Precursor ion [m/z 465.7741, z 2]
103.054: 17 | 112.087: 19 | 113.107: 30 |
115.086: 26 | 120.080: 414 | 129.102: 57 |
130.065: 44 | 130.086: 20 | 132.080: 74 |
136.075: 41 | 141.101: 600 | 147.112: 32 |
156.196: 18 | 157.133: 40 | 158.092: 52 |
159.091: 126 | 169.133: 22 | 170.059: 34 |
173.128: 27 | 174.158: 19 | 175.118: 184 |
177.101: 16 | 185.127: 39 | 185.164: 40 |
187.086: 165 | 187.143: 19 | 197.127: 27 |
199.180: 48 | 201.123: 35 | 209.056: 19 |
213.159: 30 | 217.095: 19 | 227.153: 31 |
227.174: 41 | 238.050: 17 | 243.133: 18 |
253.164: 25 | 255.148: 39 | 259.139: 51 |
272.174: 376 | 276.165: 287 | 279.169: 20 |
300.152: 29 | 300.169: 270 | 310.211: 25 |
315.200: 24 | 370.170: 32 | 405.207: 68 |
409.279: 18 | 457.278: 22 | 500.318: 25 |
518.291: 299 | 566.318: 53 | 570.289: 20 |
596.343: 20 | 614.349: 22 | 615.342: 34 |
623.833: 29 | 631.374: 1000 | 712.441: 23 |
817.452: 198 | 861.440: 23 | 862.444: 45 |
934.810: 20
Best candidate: LWLLQ(+0.98)TR (high, 99%)
Modified residues: deamidation on Q5 | Chemical formula: C44H71N11O11 | Calculated monoisotopic mass: 929.5335 Da | Error: +0.2 ppm | Intensity explained: 55% | Backbone bonds with an ion: 6 of 6 | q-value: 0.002 | Precursor neutral mass: 929.534 Da | Order not fixed by the main ion series: none
Peak labels: 112.09: immonium R-17, 158.09: y1-17, 159.09: immonium W, 175.12: y1, 199.18: internal-LL-28, 227.17: internal-LL, 243.13: internal-LQ(+0.98), 259.14: y2-17, 272.17: a2, 276.17: y2, 300.17: b2, 405.21: y3, 518.29: y4, 614.35: y5-17, 631.37: y5, 817.45: y6

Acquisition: Sample conditions: organism: Homo sapiens; material: ancient dental calculus; protein fraction: insoluble (GuHCl). Digestion of the proteins employed trypsin.